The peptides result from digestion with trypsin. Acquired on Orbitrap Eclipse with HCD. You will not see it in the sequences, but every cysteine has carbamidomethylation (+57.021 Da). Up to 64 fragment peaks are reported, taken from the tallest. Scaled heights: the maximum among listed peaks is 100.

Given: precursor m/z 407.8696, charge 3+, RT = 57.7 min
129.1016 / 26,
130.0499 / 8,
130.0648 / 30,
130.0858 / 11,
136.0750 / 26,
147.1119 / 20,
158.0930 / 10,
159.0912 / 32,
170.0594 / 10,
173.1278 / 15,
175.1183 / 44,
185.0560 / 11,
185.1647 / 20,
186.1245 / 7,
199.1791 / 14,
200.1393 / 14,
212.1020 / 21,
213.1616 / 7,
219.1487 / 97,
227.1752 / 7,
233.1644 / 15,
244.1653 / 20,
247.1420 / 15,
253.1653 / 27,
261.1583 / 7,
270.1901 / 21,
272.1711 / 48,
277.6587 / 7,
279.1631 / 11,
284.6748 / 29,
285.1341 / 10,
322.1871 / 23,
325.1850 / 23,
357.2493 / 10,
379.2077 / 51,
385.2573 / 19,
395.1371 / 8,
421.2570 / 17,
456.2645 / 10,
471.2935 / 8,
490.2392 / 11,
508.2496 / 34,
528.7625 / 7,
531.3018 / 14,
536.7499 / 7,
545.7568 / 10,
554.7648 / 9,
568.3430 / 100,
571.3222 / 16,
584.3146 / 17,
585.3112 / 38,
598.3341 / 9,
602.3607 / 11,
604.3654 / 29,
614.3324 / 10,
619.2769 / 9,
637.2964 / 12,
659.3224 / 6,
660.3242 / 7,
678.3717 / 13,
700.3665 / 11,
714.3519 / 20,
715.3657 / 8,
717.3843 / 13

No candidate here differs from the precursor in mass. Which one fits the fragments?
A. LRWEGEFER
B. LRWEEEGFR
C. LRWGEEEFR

B

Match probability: 0.99
Ion assignments:
| m/z | ion |
|---|---|
| 175.1183 | y1 |
| 322.1871 | y2 |
| 379.2077 | y3 |
| 508.2496 | y4 |
| 637.2964 | y5 |
| 554.7648 | y8++ |
| 270.1901 | b2 |
| 456.2645 | b3 |
| 585.3112 | b4 |
| 714.3519 | b5 |
| 158.0930 | y1-NH3 |
| 490.2392 | y4-H2O |
| 619.2769 | y5-H2O |
| 545.7568 | y8-H2O++ |
| 253.1653 | b2-NH3 |
| 159.0912 | immonium W |
Probably mixed in: FVPNLPK [z=2] - y1 147.1119, y2 244.1653, b2 247.1420, y3 357.2493, y4 471.2935, y5 568.3430, b5 571.3222